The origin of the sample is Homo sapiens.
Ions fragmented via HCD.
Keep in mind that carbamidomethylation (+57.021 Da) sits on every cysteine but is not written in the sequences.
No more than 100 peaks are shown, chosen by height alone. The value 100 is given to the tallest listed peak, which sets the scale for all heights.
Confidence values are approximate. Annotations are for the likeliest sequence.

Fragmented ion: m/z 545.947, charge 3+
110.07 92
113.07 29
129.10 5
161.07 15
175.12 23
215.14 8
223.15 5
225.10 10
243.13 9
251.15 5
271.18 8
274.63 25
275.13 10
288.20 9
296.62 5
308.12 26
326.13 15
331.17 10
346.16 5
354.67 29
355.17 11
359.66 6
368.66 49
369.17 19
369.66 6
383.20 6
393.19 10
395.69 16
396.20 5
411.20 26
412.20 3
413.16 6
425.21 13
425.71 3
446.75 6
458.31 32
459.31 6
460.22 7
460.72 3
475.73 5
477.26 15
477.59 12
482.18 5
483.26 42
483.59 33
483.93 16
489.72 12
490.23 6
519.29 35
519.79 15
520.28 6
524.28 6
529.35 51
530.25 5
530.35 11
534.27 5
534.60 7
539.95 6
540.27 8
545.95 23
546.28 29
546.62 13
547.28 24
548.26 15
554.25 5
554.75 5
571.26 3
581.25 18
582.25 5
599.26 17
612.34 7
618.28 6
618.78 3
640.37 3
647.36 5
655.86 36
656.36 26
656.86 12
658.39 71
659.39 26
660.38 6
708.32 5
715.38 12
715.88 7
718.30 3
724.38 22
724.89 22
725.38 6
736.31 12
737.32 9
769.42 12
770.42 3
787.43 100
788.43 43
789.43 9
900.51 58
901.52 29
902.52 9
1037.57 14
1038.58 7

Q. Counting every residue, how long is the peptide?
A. Residues: 15.

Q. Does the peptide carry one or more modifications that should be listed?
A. No reportable modification.

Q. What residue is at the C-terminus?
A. Arginine, written R.

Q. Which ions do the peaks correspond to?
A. 175.12 = y1 | 288.20 = y2 | 458.31 = y4 | 529.35 = y5 | 658.39 = y6 | 787.43 = y7 | 900.51 = y8 | 1037.57 = y9 | 519.29 = y9(2+) | 612.34 = y11(2+) | 655.86 = y12(2+) | 724.38 = y13(2+) | 483.26 = y13(3+) | 326.13 = b3 | 413.16 = b4 | 599.26 = b6 | 736.31 = b7 | 368.66 = b7(2+) | 425.21 = b8(2+) | 489.72 = b9(2+) | 554.25 = b10(2+) | 618.28 = b12(2+) | 271.18 = y2-17 | 640.37 = y6-18 | 769.42 = y7-18 | 715.38 = y13-18(2+) | 308.12 = b3-18 | 482.18 = b5-18 | 581.25 = b6-18 | 718.30 = b7-18 | 359.66 = b7-18(2+) | 161.07 = a2 | 571.26 = a6 | 708.32 = a7 | 539.95 = parent-18(3+) | 540.27 = parent-17(3+) | 545.95 = parent(3+) | 215.14 = LE-28 internal | 223.15 = HL-28 internal | 225.10 = HS internal | 243.13 = LE internal | 251.15 = HL internal | 411.20 = HSSV internal | 110.07 = immonium H | 369.17 = b7(2+)+i | 369.66 = b7(2+)+2i | 412.20 = HSSV internal+i | 425.71 = b8(2+)+i | 459.31 = y4+i | 483.59 = y13(3+)+i | 483.93 = y13(3+)+2i | 490.23 = b9(2+)+i | 519.79 = y9(2+)+i | 530.35 = y5+i | 546.28 = parent(3+)+i | 546.62 = parent(3+)+2i | 554.75 = b10(2+)+i | 582.25 = b6-18+i | 618.78 = b12(2+)+i | 656.36 = y12(2+)+i | 656.86 = y12(2+)+2i | 659.39 = y6+i | 715.88 = y13-18(2+)+i | 724.89 = y13(2+)+i | 725.38 = y13(2+)+2i | 737.32 = b7+i | 788.43 = y7+i | 789.43 = y7+2i | 901.52 = y8+i | 902.52 = y8+2i | 1038.58 = y9+i

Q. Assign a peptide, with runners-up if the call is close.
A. GMHSSVHLEEAGILR
ID confidence: very strong, 99%
Next best: none found